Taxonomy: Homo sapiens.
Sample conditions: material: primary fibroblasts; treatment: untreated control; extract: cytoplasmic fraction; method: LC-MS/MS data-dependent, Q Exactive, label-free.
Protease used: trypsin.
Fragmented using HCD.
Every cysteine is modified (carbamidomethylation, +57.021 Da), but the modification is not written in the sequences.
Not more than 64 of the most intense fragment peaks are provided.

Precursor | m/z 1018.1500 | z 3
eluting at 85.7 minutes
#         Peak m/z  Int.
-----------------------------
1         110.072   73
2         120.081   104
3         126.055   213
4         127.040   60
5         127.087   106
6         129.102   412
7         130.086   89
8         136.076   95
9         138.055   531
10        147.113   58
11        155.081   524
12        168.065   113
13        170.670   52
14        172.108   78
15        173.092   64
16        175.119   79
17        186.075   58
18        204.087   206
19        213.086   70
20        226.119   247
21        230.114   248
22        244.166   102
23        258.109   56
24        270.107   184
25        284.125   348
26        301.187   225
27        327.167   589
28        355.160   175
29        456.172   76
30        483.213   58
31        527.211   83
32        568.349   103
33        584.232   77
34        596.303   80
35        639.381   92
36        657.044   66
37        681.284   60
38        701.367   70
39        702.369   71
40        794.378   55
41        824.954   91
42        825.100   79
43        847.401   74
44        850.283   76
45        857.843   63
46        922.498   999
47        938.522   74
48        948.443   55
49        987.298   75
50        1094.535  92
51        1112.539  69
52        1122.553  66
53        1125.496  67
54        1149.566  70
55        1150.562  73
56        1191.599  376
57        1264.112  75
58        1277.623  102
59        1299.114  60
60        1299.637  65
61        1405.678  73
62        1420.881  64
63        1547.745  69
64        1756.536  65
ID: GDPGEAGPQGDQ[Deamidated]GREGPVGVPGDPGEAGPIGPK
Confidence in the match: about even
Other candidates: GDPGEAGPQGDQGREGPVGVPGDPGEAGPIGPK picked at isotope +1 (less likely); GDPGEAGPQ[Deamidated]GDQGREGPVGVPGDPGEAGPIGPK (less likely)
Protein match: Collagen alpha-1(VI) chain (COL6A1, P12109)
Position in protein: 443-475
Observed mass: 3051.428 Da
Peak assignments, taking the likeliest candidate: 129.10 = y1-H2O, 130.09 = y1-NH3, 147.11 = y1, 226.12 = int AGP, 244.17 = y2, 258.11 = int GEA, 270.11 = b3, 284.13 = int PGE, 301.19 = y3, 355.16 = int PGEA, 456.17 = b5, 527.21 = b6, 568.35 = y6, 584.23 = b7, 596.30 = y13++, 639.38 = y7, 681.28 = b8, 922.50 = y10, 1094.54 = y12, 1122.55 = y24++, 1191.60 = y13